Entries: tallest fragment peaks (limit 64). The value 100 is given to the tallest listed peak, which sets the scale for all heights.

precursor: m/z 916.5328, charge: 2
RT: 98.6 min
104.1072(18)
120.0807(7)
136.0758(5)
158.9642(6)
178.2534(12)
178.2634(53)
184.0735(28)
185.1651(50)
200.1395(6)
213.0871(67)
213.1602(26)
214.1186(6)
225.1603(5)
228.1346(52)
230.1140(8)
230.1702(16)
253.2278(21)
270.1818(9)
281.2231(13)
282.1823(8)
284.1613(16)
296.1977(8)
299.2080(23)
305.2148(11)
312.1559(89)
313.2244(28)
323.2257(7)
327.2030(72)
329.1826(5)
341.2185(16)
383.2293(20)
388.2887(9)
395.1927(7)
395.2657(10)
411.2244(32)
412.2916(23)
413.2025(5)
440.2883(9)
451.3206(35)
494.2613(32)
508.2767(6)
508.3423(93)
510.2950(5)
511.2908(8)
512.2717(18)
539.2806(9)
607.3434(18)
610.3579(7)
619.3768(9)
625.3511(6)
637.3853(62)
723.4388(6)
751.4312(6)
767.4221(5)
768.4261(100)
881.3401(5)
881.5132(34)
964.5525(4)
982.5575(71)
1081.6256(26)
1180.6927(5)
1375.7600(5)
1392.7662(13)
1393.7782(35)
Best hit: VIGGLPDVVTIMEGK[TMTpro]
ID confidence: confident
Elemental formula: C76[13C]7H143N17[15N]2O24S | Source protein: Myomesin 2 (Myom2, Q14BI5) | Location: 1346-1360 | Species: Mus musculus | Observed mass: 1831.051 Da | Order taken from the database: V1-I2, P6-D7
Peak identities: 768.4261 (y4), 508.3423 (y2), 312.1559 (int. PDV), 327.2030 (b4), 982.5575 (y6), 213.0871 (int. PD), 637.3853 (y3), 228.1346 (int. IGG), 185.1651 (a2), 451.3206 (y1), 881.5132 (y5), 411.2244 (int. PDVV), 213.1602 (b2), 1081.6256 (y7), 299.2080 (a4), 412.2916 (a5), 512.2717 (int. PDVVT), 341.2185 (int. IGGL), 1392.7662 (y10), 305.2148 (intact tag), 440.2883 (b5), 270.1818 (b3), 619.3768 (y3-H2O), 751.4312 (b8), 723.4388 (a8), 1180.6927 (y8), 1375.7600 (y10-NH3), 964.5525 (y6-H2O)

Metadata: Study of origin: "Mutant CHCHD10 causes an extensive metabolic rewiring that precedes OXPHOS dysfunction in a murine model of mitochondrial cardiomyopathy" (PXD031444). Species of origin: Mus musculus. Conditions of this sample: material: heart. enzyme=trypsin. Run on Orbitrap Fusion Lumos, fragmented with HCD.